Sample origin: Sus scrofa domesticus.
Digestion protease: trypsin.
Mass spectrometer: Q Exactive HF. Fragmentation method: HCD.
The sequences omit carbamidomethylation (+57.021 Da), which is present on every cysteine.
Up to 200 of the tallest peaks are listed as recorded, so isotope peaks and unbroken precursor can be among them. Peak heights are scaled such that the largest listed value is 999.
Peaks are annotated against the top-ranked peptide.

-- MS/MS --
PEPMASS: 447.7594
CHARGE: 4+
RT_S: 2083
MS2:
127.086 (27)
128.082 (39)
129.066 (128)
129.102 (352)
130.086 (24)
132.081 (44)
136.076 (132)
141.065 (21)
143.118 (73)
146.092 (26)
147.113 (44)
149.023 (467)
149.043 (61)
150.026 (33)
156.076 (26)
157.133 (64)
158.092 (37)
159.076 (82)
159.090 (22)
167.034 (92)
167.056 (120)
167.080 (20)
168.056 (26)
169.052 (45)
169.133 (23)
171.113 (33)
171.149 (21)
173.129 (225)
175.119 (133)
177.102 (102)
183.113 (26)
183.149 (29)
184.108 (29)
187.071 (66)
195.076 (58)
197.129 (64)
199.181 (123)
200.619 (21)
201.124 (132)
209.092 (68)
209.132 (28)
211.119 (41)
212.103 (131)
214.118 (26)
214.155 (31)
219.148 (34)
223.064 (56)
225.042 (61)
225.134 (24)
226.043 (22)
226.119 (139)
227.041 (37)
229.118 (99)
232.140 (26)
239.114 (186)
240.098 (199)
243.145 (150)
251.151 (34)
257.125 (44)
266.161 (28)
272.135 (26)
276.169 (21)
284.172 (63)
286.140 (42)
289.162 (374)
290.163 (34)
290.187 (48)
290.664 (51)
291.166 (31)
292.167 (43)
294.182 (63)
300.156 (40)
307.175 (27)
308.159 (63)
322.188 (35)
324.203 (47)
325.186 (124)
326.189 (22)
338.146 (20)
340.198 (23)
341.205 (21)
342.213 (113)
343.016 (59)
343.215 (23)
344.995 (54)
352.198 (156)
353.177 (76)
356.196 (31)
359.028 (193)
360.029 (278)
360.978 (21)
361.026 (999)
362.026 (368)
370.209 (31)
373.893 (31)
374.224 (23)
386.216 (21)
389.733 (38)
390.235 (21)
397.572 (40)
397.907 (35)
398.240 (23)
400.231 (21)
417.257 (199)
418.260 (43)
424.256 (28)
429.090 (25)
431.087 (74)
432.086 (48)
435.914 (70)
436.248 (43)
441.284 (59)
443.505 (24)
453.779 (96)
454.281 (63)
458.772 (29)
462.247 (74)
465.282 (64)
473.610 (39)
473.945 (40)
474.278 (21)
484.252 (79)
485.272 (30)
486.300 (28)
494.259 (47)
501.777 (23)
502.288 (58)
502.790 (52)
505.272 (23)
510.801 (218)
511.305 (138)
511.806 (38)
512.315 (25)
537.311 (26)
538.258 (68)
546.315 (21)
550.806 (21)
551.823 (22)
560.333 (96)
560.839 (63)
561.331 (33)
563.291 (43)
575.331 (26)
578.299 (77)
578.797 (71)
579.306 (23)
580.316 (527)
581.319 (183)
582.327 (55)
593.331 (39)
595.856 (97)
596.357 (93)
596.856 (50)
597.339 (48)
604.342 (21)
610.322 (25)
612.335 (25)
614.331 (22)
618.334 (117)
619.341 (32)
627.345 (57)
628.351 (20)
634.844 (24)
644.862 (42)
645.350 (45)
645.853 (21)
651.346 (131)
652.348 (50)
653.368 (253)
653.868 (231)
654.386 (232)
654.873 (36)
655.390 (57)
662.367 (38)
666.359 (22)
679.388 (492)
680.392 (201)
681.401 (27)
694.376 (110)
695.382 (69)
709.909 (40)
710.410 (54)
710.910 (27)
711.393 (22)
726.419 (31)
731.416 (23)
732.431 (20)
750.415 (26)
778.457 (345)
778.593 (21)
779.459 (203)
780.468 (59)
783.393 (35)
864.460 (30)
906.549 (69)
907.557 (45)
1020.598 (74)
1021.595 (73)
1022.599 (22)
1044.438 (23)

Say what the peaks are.
175.119  y1
232.140  y2
289.162  y3
417.257  y4
209.132  y4^2
580.316  y5
290.664  y5^2
679.388  y6
340.198  y6^2
778.457  y7
389.733  y7^2
906.549  y8
453.779  y8^2
1020.598  y9
510.801  y9^2
560.333  y10^2
373.893  y10^3
595.856  y11^2
397.572  y11^3
653.368  y12^2
435.914  y12^3
709.909  y13^2
473.610  y13^3
257.125  b2
370.209  b3
158.092  y1-NH3
272.135  y3-NH3
400.231  y4-NH3
200.619  y4-NH3^2
563.291  y5-NH3
662.367  y6-NH3
502.288  y9-NH3^2
551.823  y10-NH3^2
239.114  b2-H2O
240.098  b2-NH3
352.198  b3-H2O
465.282  b4-H2O
651.346  b6-H2O
750.415  b7-H2O
864.460  b8-H2O
546.315  b10-H2O^2
342.213  a3
443.505  prec-NH3^4
143.118  int. AV-CO
159.076  int. DA-CO
171.113  int. AV
187.071  int. DA
201.124  int. ID-CO
214.118  int. VN
229.118  int. ID
243.145  int. NK
286.140  int. DAV
292.167  int. YK
300.156  int. IDA
441.284  int. VNKV
136.076  imm(Y)
290.163  y3 iso1
291.166  y5^2 iso1
343.215  a3 iso1
374.224  y10^3 iso1
390.235  y7^2 iso1
397.907  y11^3 iso1
398.240  y11^3 iso2
418.260  y4 iso1
436.248  y12^3 iso1
454.281  y8^2 iso1
473.945  y13^3 iso1
474.278  y13^3 iso2
502.790  y9-NH3^2 iso1
511.305  y9^2 iso1
511.806  y9^2 iso2
560.839  y10^2 iso1
581.319  y5 iso1
582.327  y5 iso2
596.357  y11^2 iso1
596.856  y11^2 iso2
652.348  b6-H2O iso1
653.868  y12^2 iso1
680.392  y6 iso1
681.401  y6 iso2
710.410  y13^2 iso1
710.910  y13^2 iso2
779.459  y7 iso1
780.468  y7 iso2
907.557  y8 iso1
1021.595  y9 iso1
1022.599  y9 iso2

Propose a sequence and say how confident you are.
1. QQIIDAVNKVVYKGGR (confident, 99%)

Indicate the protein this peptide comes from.
Collagen alpha-3(VI) chain (A0A8D1U719), residues 1690 to 1705 (shared; other genes: 21).

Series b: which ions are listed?
b2 and b3.

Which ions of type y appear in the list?
y1, y2, y3, y4, y5, y6, y7, y8, y9, y10, y11, y12 and y13.

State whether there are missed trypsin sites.
2; cleavage was missed after K9 and K13.